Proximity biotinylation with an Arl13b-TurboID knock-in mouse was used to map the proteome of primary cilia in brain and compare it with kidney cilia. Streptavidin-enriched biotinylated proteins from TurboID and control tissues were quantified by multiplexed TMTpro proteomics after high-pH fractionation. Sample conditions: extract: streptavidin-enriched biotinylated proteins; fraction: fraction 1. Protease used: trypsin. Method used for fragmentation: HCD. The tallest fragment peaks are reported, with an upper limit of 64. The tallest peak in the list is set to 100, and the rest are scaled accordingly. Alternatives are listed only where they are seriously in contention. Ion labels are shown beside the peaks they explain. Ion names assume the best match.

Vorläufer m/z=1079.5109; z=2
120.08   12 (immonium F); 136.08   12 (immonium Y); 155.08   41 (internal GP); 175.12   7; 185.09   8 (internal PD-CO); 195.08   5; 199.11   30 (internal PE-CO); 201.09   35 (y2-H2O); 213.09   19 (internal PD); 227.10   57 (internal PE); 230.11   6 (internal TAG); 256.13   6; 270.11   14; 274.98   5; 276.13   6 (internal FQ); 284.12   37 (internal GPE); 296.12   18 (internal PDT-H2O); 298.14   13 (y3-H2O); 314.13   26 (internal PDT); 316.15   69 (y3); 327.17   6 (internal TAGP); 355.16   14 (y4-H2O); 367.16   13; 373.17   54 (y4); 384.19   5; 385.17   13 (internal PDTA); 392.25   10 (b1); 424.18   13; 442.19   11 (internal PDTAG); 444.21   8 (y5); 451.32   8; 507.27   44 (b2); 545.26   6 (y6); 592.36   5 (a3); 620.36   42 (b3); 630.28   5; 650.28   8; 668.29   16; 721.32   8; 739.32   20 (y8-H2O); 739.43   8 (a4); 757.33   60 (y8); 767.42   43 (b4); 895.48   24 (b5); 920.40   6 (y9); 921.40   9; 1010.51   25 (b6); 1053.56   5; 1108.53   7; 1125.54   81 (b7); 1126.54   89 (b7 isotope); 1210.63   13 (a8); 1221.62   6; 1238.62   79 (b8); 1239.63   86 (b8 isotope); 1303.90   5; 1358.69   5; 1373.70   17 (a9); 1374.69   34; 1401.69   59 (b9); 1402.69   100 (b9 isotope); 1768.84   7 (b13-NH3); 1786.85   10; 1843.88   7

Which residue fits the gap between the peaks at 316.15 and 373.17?
The distance between the peaks is 57.02, which fits the residue mass of glycine (G), 57.02.

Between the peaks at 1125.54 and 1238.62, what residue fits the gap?
Gap 113.08: leucine or isoleucine (L/I), residue mass 113.08.

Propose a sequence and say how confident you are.
[TMTpro]-SDLFQDDLYPDTAGPEA
Chance of being right: 0.99